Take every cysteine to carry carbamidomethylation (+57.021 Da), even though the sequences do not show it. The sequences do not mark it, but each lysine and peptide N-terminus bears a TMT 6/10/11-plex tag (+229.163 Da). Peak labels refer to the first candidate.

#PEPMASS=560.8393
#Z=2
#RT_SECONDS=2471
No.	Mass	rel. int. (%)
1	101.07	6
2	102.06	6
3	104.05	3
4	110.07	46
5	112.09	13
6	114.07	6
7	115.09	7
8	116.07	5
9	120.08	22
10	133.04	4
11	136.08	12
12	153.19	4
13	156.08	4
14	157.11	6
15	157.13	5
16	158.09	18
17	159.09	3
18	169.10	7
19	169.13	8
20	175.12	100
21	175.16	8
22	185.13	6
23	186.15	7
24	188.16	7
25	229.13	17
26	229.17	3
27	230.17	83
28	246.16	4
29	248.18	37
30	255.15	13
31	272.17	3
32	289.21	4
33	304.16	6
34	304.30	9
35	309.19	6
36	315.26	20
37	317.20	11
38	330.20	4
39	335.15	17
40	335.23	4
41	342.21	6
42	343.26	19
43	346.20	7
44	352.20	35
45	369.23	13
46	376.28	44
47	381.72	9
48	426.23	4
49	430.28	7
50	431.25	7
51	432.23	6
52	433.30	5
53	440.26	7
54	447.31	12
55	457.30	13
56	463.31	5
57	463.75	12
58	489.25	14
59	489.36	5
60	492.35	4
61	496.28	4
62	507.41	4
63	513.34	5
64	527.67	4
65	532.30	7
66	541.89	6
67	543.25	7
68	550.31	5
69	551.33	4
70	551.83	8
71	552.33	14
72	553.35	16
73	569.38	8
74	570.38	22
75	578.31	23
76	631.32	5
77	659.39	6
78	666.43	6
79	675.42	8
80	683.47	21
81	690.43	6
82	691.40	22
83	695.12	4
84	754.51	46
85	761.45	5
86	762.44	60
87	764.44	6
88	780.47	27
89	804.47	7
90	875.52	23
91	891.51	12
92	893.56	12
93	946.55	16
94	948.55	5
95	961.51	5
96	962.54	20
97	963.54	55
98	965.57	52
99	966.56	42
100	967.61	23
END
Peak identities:
* 175.12 = y1
* 230.17 = intact tag
* 762.44 = b5
* 875.52 = b6
* 578.31 = b3
* 691.40 = b4
* 120.08 = F immonium
* 158.09 = y1-NH3
* 229.13 = y2-NH3
* 946.55 = b7
* 552.33 = parent-NH3 2+
* 112.09 = R-NH3 immonium
* 317.20 = b1
* 551.83 = parent-H2O 2+
* 431.25 = b2
* 804.47 = y7
* 430.28 = y4
* 157.11 = y1-H2O
* 342.21 = y3-NH3
* 690.43 = y6
* 550.31 = a3
* 246.16 = y2
* 289.21 = a1
Assignment: SNFLALAR - 0.99
PTMs: only the fixed ones | Molecular formula: C48[13C]4H86N13[15N]O13 | Error: +3.3 ppm | Share of listed intensity explained: 34% | Bond coverage: 7 of 7 | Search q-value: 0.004 | Order taken from the database: none

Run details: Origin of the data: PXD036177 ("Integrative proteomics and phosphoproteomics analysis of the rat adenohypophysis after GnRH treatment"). Material from Rattus norvegicus was analysed. Experimental condition: material: adenohypophysis; multiplexed conditions: negative control and GnRH (gonadorelin) treated. Proteins were proteolysed with trypsin. The mass spectrometer used was Q Exactive HF, with HCD as the fragmentation method.